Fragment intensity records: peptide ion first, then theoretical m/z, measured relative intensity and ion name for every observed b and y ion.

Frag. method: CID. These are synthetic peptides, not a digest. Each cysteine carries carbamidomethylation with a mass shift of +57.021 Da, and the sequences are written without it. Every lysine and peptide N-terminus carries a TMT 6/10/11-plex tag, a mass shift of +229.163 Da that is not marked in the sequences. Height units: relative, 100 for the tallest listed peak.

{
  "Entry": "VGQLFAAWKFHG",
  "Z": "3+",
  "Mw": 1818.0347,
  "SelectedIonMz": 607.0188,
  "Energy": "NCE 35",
  "mass": [213.098, 329.239, 359.216, 360.167, 386.260, 452.256, 487.774, 514.319, 523.293, 596.827, 627.403, 653.369, 717.424, 730.445, 745.909, 774.471, 803.979, 845.508, 872.509, 903.504, 916.545, 974.541, 1045.578, 1102.625],
  "I": [6, 2, 5, 10, 3, 12, 13, 12, 5, 5, 25, 2, 16, 100, 5, 12, 98, 14, 1, 10, 15, 5, 3, 2],
  "annotation": ["y2", "b1", "y4²⁺", "y3", "b2", "y5²⁺", "y6²⁺", "b3", "y7²⁺", "y8²⁺", "b4", "y9²⁺", "y4", "b9²⁺", "y11²⁺", "b5", "b10²⁺", "b6", "b11²⁺", "y5", "b7", "y6", "y7", "b8"]
}

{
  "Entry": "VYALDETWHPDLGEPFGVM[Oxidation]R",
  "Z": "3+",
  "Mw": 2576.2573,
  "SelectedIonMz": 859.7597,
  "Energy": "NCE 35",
  "mass": [329.239, 492.302, 563.339, 617.300, 672.843, 676.423, 685.830, 722.365, 778.883, 791.450, 829.393, 835.425, 893.914, 908.429, 920.493, 928.457, 1021.514, 1050.517, 1079.028, 1128.562, 1136.541, 1207.620, 1233.593, 1344.679],
  "I": [6, 6, 6, 12, 88, 18, 18, 47, 59, 53, 18, 35, 18, 18, 29, 76, 76, 6, 12, 6, 6, 47, 100, 12],
  "annotation": ["b1", "b2", "b3", "y11²⁺", "b9²⁺", "b4", "y12²⁺", "y6", "b11²⁺", "b5", "y14²⁺", "b12²⁺", "y15²⁺", "y8", "b6", "b14²⁺", "y9", "b16²⁺", "b17²⁺", "b18²⁺", "y10", "b8", "y11", "b9"]
}

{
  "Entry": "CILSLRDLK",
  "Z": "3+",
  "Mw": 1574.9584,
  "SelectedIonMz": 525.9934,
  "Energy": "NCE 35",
  "mass": [188.642, 376.276, 380.748, 390.201, 437.290, 480.806, 486.797, 489.360, 503.285, 537.348, 544.310, 593.890, 600.852, 604.387, 616.369, 703.401, 760.488, 816.485, 960.604, 972.586, 1087.613, 1186.772],
  "I": [4, 83, 4, 30, 15, 12, 64, 100, 49, 19, 92, 31, 20, 90, 47, 60, 1, 15, 1, 1, 4, 1],
  "annotation": ["y1²⁺", "y1", "y4²⁺", "b1", "y5²⁺", "y6²⁺", "b6²⁺", "y2", "b2", "y7²⁺", "b7²⁺", "y8²⁺", "b8²⁺", "y3", "b3", "b4", "y4", "b5", "y6", "b6", "b7", "y8"]
}